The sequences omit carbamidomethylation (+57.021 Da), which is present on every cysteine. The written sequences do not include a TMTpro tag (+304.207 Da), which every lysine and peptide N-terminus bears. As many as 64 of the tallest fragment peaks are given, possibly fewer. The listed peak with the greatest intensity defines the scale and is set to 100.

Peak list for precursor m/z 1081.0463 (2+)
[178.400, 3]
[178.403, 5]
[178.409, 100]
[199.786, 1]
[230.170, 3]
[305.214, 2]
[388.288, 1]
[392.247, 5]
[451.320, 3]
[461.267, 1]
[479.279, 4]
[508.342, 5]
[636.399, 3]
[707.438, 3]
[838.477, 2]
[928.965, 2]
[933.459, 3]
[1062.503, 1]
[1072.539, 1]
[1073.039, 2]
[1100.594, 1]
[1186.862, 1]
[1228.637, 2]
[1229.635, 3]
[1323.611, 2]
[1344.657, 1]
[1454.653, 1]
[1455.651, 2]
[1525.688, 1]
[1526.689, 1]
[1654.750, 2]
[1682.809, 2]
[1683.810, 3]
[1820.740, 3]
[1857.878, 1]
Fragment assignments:
451.320 y1 +K
508.342 y2 +G
636.399 y3 +Q
707.438 y4 +A
838.477 y5 +M
1228.637 y9
1682.809 y14
392.247 b1 +S
479.279 b2 +S
933.459 b7
1062.503 b8 +E
1323.611 b11 +GGF
1454.653 b12 +M
1525.688 b13 +A
461.267 b2-H2O
1072.539 precursor-NH3++
305.214 cleaved tag
1073.039 precursor-NH3++ 13C
1229.635 y9 13C
1455.651 b12 13C
1526.689 b13 13C
1683.810 y14 13C
Candidate: SSPGGQDEGGFMAQGK
ID confidence: 99%
Other contenders: n/a
Modifications: only the fixed ones
Formula: C79[13C]14H147N21[15N]4O31S
Monoisotopic mass: 2160.0767 Da
Error: +0.6 ppm
Share of listed intensity explained: 30%
Bonds covered: 9 of 15
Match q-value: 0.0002
Neutral mass: 2160.078 Da

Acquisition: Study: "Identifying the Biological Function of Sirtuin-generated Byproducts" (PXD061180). Sample species: Homo sapiens. Conditions of this sample: strain: HCT116; material: cell lysate; extract: soluble fraction after 48-58 °C heat gradient; multiplexed treatments: water control, O-acetyl-ADP-ribose, ADP-ribose, nicotinamide, NAD, AMP (1 mM each). For digestion, trypsin was used. Spectra were recorded on Orbitrap Fusion Lumos using HCD fragmentation.